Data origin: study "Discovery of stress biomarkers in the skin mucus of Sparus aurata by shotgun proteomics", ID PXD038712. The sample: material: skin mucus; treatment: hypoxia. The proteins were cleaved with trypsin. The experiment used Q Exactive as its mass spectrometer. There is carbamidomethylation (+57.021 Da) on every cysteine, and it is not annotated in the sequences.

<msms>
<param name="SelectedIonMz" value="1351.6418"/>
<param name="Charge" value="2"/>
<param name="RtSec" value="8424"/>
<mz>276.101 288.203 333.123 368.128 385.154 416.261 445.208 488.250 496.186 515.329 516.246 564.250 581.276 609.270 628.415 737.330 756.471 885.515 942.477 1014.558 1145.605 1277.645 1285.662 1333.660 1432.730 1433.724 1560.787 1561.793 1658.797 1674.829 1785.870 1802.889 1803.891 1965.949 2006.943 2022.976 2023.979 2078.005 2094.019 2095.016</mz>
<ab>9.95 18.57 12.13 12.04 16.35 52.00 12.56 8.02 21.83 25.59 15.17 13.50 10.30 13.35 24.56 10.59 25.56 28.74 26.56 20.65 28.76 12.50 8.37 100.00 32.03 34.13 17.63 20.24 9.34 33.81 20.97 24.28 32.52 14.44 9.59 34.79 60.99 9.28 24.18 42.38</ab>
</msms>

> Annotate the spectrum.
| m/z | ion |
|---|---|
| 1333.660 | y(11) |
| 2023.979 | y(17) 13C |
| 416.261 | y(3) |
| 2095.016 | y(18) 13C |
| 2022.976 | y(17) |
| 1433.724 | y(12) 13C |
| 1674.829 | y(14) |
| 1803.891 | y(15) 13C |
| 1432.730 | y(12) |
| 1145.605 | y(9) |
| 885.515 | y(7) |
| 515.329 | y(4) |
| 756.471 | y(6) |
| 628.415 | y(5) |
| 1802.889 | y(15) |
| 2094.019 | y(18) |
| 496.186 | b(4) |
| 1785.870 | y(15)-NH3 |
| 1014.558 | y(8) |
| 1561.793 | y(13) 13C |
| 288.203 | y(2) |
| 1560.787 | y(13) |
| 1965.949 | y(16) |
| 609.270 | b(5) |
| 333.123 | int GM[Oxidation]Q |
| 368.128 | b(3) |
| 737.330 | b(7) |
| 581.276 | a(5) |
| 276.101 | int M[Oxidation]Q |

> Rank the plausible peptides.
YGM[Oxidation]QLAGYQNQVGMMEEQLVQLR
Match probability: 99%

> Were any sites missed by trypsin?
No, none.